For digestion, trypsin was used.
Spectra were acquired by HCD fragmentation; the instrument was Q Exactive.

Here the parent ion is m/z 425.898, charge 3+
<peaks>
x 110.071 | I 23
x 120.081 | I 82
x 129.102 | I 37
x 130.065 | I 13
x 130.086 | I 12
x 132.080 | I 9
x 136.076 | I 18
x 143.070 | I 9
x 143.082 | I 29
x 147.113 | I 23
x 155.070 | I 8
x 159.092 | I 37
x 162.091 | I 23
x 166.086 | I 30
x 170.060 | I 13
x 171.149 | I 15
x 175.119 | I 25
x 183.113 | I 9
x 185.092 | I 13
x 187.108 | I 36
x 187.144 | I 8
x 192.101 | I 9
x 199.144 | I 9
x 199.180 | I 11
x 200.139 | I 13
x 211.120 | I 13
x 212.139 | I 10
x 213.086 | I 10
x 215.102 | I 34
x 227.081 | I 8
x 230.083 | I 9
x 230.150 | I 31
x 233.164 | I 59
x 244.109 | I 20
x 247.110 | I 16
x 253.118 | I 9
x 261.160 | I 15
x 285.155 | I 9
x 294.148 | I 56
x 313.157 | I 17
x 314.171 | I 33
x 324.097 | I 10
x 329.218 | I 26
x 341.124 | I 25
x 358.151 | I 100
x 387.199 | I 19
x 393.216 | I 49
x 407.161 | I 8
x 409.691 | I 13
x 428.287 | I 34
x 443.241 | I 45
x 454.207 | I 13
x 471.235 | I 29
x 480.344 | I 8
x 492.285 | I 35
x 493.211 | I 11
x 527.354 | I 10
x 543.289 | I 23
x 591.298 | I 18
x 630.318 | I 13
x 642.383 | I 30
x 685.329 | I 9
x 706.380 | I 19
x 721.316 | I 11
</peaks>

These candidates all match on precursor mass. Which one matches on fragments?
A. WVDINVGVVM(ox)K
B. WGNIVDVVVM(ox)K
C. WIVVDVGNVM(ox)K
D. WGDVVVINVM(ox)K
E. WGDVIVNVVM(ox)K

B
b and y ions matched to peaks: 4 for A, 9 for B, 3 for C, 4 for D and 5 for E.

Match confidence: very high, 99%
Ions assigned:
129.102  y1-H2O
130.086  y1-NH3
147.113  y1
159.092  imm. W
230.150  y2-CH4SO
244.109  b2
285.155  int. GNI
294.148  y2
314.171  int. VDV
329.218  y3-CH4SO
341.124  b3-NH3
358.151  b3
393.216  y3
428.287  y4-CH4SO
443.241  a4
454.207  b4-NH3
471.235  b4
492.285  y4
527.354  y5-CH4SO
642.383  y6-CH4SO
685.329  b6
706.380  y6